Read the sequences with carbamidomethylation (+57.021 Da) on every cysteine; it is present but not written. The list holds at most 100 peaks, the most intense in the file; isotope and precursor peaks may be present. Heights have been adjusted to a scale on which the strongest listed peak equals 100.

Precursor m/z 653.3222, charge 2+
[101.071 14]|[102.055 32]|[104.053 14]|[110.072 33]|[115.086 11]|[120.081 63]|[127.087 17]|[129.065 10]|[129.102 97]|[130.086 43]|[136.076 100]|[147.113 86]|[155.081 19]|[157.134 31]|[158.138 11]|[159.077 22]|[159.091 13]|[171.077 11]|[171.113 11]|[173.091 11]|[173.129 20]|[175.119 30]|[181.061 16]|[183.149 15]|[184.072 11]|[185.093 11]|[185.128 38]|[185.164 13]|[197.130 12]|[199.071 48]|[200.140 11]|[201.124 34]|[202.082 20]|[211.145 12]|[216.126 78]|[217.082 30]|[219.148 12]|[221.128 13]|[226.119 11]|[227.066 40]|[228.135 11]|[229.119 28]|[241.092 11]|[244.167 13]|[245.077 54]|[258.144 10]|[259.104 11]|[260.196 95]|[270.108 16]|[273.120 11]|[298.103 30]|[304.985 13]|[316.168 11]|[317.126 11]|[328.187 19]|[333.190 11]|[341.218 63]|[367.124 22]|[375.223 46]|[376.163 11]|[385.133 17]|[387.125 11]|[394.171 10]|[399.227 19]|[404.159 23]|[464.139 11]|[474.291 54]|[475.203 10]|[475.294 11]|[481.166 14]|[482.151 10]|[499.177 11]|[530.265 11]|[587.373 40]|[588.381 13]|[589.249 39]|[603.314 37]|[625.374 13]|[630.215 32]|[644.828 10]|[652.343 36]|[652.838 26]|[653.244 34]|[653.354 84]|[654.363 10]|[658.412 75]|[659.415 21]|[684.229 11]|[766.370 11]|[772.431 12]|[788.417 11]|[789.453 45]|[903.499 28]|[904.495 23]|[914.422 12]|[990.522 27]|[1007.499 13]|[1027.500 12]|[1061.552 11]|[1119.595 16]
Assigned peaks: none
Possible sequences: no confident match

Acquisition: Cleavage enzyme: trypsin. Acquisition: HCD on Q Exactive HF-X.